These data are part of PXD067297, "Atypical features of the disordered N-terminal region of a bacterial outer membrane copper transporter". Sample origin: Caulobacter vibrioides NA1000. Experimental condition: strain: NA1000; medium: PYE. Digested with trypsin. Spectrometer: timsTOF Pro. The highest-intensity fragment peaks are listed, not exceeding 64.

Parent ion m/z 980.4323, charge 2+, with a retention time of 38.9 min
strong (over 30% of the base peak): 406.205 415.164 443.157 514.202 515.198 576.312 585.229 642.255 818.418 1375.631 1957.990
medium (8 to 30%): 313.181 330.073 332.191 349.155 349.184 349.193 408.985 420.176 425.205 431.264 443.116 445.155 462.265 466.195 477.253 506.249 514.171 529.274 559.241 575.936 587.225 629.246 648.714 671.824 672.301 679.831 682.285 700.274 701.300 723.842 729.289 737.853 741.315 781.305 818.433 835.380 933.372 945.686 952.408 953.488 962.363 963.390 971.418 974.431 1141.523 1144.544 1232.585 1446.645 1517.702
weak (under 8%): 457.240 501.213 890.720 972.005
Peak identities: 349.193 is y3 +MAK, 406.205 is y4 +G, 477.253 is y5 +A, 576.312 is y6 +V, 818.418 is y9 +GGQ, 1144.544 is y11 +YY, 1375.631 is y14 +GSS, 1446.645 is y15 +A, 723.842 is y15 2+, 1517.702 is y16 +A, 330.073 is b3 +C(pyrocam)EG, 443.157 is b4 +I, 514.202 is b5 +A, 585.229 is b6 +A, 642.255 is b7 +G, 729.289 is b8 +S, 415.164 is a4, 971.418 is precursor-H2O 2+
Likeliest peptide: C(pyrocam)EGIAAGSSYYGGQVAGMAK (prob. 0.70) or another sequence or form (prob. 0.30)
Measured neutral mass: 1958.850 Da